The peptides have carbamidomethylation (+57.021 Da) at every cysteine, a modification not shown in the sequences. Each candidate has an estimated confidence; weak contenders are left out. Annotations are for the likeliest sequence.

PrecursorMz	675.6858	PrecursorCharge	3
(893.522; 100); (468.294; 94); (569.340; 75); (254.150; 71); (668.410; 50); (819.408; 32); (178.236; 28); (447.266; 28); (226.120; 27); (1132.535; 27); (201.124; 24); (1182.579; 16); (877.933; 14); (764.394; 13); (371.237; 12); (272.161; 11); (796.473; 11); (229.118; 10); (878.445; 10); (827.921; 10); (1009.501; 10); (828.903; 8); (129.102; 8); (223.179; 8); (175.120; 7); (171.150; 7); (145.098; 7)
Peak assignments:
y1	175.12
y3	371.24
y4	468.29
y5	569.34
y6	668.41
y7	796.47
y8	893.52
y8(2+)	447.27
b3	272.16
b10	1132.54
b15(2+)	827.92
b3-18	254.15
b15-17(2+)	819.41
a2	145.10
internal TV	201.12
internal PQ	226.12
Rank 1: ATVVQTDKCEPQVTPPVR
Posterior probability: 0.99
Modified residues: only the fixed ones | Chemical formula: C86H145N25O29S | Monoisotopic mass: 2024.0361 Da | Precursor error: -0.2 ppm | Explained intensity: 82% | Bond coverage: 8 of 17 | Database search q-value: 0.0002 | From protein: MICOS complex subunit MIC60 (LOC113494706, A0A7E5VKW5) | Position in protein: 187-204 | Taxon: Trichoplusia ni | Order not shown by the fragments: A1-V3, V4-E10, P16-V17

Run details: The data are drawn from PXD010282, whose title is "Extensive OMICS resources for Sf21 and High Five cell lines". Species in the dataset: Spodoptera frugiperda and Trichoplusia ni. Recorded for this sample: strain: High Five; material: cells; extract: tryptic peptides, high pH reversed-phase prefractionated; method: MaxQuant Andromeda peak list, HCD FTMS. The sample was digested using trypsin. The software merged each recognised isotope cluster into one peak at charge 1.